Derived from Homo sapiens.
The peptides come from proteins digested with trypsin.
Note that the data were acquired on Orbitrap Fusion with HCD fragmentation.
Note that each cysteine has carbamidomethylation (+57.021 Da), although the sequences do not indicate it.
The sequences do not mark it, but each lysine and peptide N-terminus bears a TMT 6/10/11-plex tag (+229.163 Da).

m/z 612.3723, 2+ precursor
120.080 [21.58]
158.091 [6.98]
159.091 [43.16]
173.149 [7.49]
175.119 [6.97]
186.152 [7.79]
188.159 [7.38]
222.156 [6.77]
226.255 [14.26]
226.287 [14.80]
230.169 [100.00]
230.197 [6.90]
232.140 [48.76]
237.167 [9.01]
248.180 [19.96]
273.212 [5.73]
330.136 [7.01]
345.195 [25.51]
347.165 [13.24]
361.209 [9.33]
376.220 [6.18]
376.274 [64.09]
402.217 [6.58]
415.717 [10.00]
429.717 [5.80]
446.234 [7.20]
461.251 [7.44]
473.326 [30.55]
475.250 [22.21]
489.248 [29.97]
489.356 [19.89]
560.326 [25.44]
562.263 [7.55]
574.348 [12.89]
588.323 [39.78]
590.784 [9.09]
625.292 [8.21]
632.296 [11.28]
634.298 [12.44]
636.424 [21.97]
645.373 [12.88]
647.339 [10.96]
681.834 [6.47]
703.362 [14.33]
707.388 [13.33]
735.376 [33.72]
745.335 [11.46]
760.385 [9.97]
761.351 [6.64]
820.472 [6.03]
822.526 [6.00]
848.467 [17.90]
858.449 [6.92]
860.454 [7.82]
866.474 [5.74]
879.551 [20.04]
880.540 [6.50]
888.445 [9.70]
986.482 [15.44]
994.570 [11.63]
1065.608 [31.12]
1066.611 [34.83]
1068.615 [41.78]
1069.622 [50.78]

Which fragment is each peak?
mz,ion
120.080,F immonium
230.169,tag ion
345.195,b1
376.274,y1
402.217,b2
461.251,a3
489.248,b3
489.356,y2
588.323,b4
636.424,y3
707.388,a5
735.376,b5
820.472,a6
822.526,y5
848.467,b6
879.551,y6

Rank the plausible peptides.
DGSVFLK 90%; alternatively DGSVFIK 5%

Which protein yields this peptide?
A-kinase anchor protein 13 (AKAP13, Q12802), residues 2235 to 2241 (other genes whose proteins hold it: 1).

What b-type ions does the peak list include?
b1, b2, b3, b4, b5 and b6.

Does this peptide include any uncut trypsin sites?
No site was missed.

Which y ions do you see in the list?
y1, y2, y3, y5 and y6.